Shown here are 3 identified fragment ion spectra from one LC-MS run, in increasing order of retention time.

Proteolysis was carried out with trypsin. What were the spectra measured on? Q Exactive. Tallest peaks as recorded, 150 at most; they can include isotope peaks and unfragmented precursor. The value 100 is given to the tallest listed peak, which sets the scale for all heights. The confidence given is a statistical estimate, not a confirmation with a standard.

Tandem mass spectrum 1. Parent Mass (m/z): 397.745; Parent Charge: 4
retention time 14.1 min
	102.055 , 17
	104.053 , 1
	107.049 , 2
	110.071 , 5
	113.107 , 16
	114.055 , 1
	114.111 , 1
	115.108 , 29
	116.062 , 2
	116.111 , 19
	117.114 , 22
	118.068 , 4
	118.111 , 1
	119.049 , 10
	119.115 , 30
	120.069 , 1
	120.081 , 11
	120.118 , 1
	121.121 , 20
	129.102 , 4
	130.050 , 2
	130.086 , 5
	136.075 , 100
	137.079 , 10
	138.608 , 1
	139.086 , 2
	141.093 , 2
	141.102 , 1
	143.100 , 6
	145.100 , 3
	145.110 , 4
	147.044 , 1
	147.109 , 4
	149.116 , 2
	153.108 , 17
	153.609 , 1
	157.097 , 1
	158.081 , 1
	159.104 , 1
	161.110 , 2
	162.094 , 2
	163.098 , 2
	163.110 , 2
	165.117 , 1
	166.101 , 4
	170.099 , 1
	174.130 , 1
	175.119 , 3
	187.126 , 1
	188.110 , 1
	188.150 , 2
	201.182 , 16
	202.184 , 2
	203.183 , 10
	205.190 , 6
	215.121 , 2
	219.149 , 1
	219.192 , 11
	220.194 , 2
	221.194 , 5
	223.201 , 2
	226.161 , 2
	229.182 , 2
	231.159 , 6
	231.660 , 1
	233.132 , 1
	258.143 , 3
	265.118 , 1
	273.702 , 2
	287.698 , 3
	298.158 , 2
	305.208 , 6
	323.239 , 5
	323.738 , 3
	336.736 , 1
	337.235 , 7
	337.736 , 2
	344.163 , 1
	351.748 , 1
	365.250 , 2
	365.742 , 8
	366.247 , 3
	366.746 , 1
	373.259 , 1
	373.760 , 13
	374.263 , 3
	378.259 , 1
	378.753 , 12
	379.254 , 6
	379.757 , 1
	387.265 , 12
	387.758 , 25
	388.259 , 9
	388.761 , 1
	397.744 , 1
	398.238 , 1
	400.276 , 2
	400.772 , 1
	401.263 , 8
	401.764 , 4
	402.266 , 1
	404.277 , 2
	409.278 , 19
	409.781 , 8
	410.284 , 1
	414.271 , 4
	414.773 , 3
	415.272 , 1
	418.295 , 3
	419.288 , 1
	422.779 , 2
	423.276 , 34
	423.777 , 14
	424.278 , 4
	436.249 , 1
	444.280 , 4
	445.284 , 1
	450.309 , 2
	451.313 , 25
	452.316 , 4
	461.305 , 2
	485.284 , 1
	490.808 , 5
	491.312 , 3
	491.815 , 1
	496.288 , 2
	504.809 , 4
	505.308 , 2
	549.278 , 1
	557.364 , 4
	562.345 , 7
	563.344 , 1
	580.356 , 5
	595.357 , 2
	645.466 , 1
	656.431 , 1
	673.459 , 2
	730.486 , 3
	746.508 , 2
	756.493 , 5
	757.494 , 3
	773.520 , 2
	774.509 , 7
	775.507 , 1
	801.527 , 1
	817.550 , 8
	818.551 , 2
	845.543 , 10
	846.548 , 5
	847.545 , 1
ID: (itraq8)-RLVTAYEK(itraq8)
Reliability: confident, 99%
Matched intensity: 62%
Peak labels:
136.075: imm(Y)
423.276: b5++
119.115: reporter ion
115.108: reporter ion
451.313: y1+
387.758: b4++
117.114: reporter ion
121.121: reporter ion
116.111: reporter ion
102.055: imm(E)
113.107: reporter ion
423.777: b5++ isotope
378.753: b4-H2O++
845.543: b5+
137.079: imm(Y) isotope
388.259: b4++ isotope
817.550: a5+
337.235: b3++
562.345: y2-H2O+
774.509: b4+
379.254: b4-H2O++ isotope
231.159: b1++
305.208: tag ion
580.356: y2+
756.493: b4-H2O+
846.548: b5+ isotope
414.271: b5-H2O++
557.364: b2-NH3+
452.316: y1+ isotope
504.809: b6++
424.278: b5++ 2nd isotope
414.773: b5-H2O++ isotope
287.698: b2++
757.494: b4-H2O+ isotope
673.459: b3+
505.308: b6++ isotope
818.551: a5+ isotope
746.508: a4+
461.305: b1+
496.288: b6-NH3++
337.736: b3++ isotope
226.161: y1++
114.111: reporter ion
388.761: b4++ 2nd isotope
563.344: y2-H2O+ isotope
775.507: b4+ isotope
120.118: reporter ion
645.466: a3+
397.744: parent++++
656.431: b3-NH3+
231.660: b1++ isotope
118.111: reporter ion
847.545: b5+ 2nd isotope
379.757: b4-H2O++ 2nd isotope
415.272: b5-H2O++ 2nd isotope

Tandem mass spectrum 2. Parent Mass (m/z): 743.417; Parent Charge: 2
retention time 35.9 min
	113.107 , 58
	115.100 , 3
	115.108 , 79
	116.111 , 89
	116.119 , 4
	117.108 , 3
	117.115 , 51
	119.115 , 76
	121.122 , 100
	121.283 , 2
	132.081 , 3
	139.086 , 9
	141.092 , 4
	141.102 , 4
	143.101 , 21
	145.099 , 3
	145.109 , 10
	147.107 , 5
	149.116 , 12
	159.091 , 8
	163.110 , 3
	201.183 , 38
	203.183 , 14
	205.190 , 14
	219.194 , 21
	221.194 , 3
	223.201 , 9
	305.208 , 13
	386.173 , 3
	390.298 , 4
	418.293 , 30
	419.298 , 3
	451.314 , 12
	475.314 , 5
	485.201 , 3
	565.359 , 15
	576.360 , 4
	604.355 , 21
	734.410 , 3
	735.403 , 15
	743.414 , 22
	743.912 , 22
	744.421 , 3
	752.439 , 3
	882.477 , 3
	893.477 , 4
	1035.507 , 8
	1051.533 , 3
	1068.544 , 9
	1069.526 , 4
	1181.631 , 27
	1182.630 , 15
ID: (itraq8)-LGEMWNK(itraq8)
Reliability: confident, 99%
Matched intensity: 73%
Peak labels:
121.122: reporter ion
116.111: reporter ion
115.108: reporter ion
119.115: reporter ion
113.107: reporter ion
117.115: reporter ion
418.293: b1+
743.912: parent++ isotope
743.414: parent++
604.355: b3+
565.359: y2+
735.403: b4+
305.208: tag ion
451.314: y1+
1068.544: y6+
159.091: imm(W)
1035.507: b6+
475.314: b2+
390.298: a1+
576.360: a3+
116.119: reporter ion
1051.533: y6-NH3+
882.477: y4+
734.410: parent-H2O++
117.108: reporter ion
419.298: b1+ isotope

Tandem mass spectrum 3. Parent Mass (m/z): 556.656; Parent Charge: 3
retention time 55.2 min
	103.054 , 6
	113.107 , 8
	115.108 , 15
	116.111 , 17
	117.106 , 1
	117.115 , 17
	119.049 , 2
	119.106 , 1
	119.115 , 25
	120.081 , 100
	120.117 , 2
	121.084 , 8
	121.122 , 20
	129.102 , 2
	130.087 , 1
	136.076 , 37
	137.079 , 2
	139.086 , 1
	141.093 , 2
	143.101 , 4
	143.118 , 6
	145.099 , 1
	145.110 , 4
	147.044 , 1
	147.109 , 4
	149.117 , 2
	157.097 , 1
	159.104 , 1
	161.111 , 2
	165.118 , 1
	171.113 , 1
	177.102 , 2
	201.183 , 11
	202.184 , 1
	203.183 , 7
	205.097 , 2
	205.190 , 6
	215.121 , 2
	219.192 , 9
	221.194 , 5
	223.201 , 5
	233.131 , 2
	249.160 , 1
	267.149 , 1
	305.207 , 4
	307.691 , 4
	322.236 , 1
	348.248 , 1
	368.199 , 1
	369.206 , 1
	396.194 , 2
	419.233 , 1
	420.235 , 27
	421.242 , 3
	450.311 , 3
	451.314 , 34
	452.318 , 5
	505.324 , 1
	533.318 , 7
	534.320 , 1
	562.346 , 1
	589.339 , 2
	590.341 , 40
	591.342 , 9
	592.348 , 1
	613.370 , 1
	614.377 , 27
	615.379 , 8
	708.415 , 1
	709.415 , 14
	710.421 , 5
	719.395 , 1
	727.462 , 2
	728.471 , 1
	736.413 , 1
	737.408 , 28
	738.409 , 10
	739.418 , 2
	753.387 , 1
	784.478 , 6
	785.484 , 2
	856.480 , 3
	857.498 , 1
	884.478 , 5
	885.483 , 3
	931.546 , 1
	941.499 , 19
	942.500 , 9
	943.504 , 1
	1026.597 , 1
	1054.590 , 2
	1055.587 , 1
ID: (itraq8)-DLGFFGIYK(itraq8)
Reliability: confident, 99%
Matched intensity: 67%
Peak labels:
590.341: b3+
136.076: imm(Y)
451.314: y1+
737.408: b4+
614.377: y2+
420.235: b1+
119.115: reporter ion
121.122: reporter ion
941.499: b6+
116.111: reporter ion
117.115: reporter ion
115.108: reporter ion
709.415: a4+
738.409: b4+ isotope
942.500: b6+ isotope
591.342: b3+ isotope
113.107: reporter ion
615.379: y2+ isotope
533.318: b2+
784.478: y4+
143.118: int(LG-CO)
884.478: b5+
710.421: a4+ isotope
452.318: y1+ isotope
307.691: y2++
421.242: b1+ isotope
885.483: b5+ isotope
856.480: a5+
205.097: int(GF)
727.462: y3+
137.079: imm(Y) isotope
177.102: int(GF-CO)
120.117: reporter ion
785.484: y4+ isotope
1054.590: b7+
739.418: b4+ 2nd isotope
505.324: a2+
943.504: b6+ 2nd isotope
534.320: b2+ isotope
931.546: y5+
171.113: int(LG)
719.395: b4-H2O+
728.471: y3+ isotope
119.106: reporter ion
592.348: b3+ 2nd isotope
562.346: a3+
1055.587: b7+ isotope
117.106: reporter ion